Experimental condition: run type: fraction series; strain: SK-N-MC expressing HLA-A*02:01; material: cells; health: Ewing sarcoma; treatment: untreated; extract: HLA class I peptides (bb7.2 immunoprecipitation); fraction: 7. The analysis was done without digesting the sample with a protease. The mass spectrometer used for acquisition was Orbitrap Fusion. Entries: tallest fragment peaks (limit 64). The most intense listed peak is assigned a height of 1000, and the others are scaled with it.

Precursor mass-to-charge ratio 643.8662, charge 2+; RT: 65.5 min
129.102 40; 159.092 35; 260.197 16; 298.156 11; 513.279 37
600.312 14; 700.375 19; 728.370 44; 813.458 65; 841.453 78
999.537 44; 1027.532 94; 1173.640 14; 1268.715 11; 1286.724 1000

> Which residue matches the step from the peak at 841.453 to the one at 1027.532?
The distance between the peaks is 186.079, which fits the residue mass of tryptophan (W), 186.079.

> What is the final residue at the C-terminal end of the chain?
Leucine or isoleucine [L/I].

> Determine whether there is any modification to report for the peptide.
No.

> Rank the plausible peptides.
RLQDSQLWKL
Conf.: firm, 99%

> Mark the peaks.
prec (1286.724) | b8 (1027.532) | b7 (841.453) | a7 (813.458) | y8-H2O (999.537) | b6 (728.370) | b4 (513.279) | imm. W (159.092) | a6 (700.375) | y2 (260.197) | b5 (600.312)